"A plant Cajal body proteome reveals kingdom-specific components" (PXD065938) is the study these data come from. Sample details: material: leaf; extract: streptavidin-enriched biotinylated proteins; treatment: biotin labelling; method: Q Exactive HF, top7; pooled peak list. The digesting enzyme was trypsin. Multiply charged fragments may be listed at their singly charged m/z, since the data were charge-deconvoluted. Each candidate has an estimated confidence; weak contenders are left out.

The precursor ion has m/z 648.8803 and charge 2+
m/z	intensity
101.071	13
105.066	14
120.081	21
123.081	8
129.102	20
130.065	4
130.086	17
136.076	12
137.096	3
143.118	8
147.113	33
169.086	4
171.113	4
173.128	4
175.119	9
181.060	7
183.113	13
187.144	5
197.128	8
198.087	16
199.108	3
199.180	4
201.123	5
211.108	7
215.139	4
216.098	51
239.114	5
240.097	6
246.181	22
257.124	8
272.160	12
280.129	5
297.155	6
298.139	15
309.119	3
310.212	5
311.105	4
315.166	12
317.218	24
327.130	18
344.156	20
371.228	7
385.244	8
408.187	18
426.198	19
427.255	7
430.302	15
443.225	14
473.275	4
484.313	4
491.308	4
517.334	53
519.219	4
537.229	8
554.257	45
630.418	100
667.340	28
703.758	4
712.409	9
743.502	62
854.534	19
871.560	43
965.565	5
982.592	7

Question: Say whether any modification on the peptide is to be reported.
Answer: Yes, the peptide carries cyclisation to pyroglutamate on the N-terminus.

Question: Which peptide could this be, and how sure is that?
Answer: (pyro)-QVSQQILSLAVK
Confidence: confident, 99%
Not ruled out: none

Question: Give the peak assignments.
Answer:
mz,ion
630.418,y6
743.502,y7
517.334,y5
216.098,int SQ
554.257,b5
871.560,y8
147.113,y1
667.340,b6
317.218,y3
246.181,y2
344.156,int SQQ
129.102,y1-H2O
426.198,b4
854.534,y8-NH3
408.187,b4-H2O
130.086,y1-NH3
198.087,int SQ-H2O
430.302,y4
298.139,b3
443.225,int VSQQ
101.071,immonium Q
183.113,a2
272.160,int SLA
315.166,int VSQ
537.229,b5-NH3
143.118,int AV-CO
257.124,int QQ
385.244,int LSLA
982.592,y9-NH3
211.108,b2
371.228,int SLAV
297.155,int VSQ-H2O
201.123,int LS
280.129,b3-H2O
491.308,y9-H2O++
171.113,int AV
173.128,int LS-CO

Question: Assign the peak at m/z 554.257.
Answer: m/z 554.257: b5, the first 5 residues (QVSQQ), charge 1+.